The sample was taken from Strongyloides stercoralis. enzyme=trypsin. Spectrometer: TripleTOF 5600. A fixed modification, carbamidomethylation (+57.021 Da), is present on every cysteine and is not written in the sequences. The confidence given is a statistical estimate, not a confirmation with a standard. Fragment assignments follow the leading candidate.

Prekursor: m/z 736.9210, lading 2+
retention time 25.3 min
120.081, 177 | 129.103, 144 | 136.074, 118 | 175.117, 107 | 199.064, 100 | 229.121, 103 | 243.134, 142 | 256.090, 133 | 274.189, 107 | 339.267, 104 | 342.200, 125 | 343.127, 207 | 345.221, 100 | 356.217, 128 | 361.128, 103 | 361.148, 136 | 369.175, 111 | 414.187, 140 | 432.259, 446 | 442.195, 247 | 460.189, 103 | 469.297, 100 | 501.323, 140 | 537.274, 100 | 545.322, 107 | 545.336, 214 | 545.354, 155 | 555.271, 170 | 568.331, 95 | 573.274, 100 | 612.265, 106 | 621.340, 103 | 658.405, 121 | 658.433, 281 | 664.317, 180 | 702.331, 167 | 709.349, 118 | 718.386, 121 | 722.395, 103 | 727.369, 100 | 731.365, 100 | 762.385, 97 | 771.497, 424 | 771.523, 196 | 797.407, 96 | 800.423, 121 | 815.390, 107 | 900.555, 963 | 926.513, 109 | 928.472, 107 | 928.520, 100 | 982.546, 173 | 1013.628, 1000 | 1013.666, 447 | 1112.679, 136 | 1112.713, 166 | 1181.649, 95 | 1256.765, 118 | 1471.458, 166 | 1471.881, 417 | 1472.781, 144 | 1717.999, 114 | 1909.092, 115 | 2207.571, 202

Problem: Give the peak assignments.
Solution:
175.12 y1 +R
274.19 y2 +V
345.22 y3 +A
432.26 y4 +S
545.34 y5 +L
658.43 y6 +I
771.50 y7 +L
900.56 y8 +E
1013.63 y9 +I
1112.71 y10 +V
1256.77 y12 +GS
702.33 b7
256.09 b3-H2O
343.13 b4-H2O
442.20 b5-H2O
555.27 b6-H2O
797.41 b8-H2O
1181.65 b12-H2O
243.13 int(IE)
356.22 int(IEL)

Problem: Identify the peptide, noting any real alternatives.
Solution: DTGSVIELILSAVR
Assignment confidence: 0.99

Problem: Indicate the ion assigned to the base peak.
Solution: The ion observed at m/z 1013.628 is y9. It represents the last 9 residues (IELILSAVR), charge 1+.

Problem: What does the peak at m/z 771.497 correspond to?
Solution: For m/z 771.497, the assignment is y7: the last 7 residues (LILSAVR), charge 1+.

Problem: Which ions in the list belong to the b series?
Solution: b7.

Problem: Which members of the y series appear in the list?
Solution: y1, y2, y3, y4, y5, y6, y7, y8, y9, y10 and y12.